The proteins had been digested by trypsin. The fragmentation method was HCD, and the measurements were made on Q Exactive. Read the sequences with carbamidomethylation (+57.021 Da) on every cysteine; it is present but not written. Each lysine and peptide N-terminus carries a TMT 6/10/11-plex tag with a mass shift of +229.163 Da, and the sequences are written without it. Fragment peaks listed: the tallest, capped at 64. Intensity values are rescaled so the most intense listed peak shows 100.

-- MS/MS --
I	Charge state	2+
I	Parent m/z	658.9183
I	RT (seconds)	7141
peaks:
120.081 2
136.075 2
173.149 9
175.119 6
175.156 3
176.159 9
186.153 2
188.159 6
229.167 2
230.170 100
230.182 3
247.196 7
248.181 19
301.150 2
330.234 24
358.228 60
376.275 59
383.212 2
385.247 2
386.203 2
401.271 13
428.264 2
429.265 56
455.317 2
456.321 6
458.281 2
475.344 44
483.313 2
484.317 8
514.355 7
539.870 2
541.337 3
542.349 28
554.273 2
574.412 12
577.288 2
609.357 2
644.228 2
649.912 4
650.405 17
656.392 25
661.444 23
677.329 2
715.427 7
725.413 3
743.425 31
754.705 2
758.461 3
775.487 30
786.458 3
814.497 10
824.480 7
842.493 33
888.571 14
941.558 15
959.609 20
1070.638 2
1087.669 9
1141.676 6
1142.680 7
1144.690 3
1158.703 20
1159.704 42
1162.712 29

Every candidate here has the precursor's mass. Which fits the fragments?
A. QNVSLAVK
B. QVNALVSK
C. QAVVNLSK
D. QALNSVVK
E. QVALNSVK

Chosen: D (QALNSVVK). The counts of b and y ions that match are 7 for A, 4 for B, 6 for C, 14 for D and 6 for E.

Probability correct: 0.99
Ions assigned:
- y1, 376.275
- y2, 475.344
- y3, 574.412
- y4, 661.444
- y5, 775.487
- y6, 888.571
- y7, 959.609
- b1, 358.228
- b2, 429.265
- b3, 542.349
- b4, 656.392
- b5, 743.425
- b6, 842.493
- b7, 941.558
- y5-NH3, 758.461
- b5-H2O, 725.413
- b6-H2O, 824.480
- a1, 330.234
- a2, 401.271
- a3, 514.355
- a5, 715.427
- a6, 814.497
- precursor-H2O++, 649.912
- precursor-NH3++, 650.405
- int(NSV), 301.150
- int(ALNS), 386.203
- tag ion, 230.170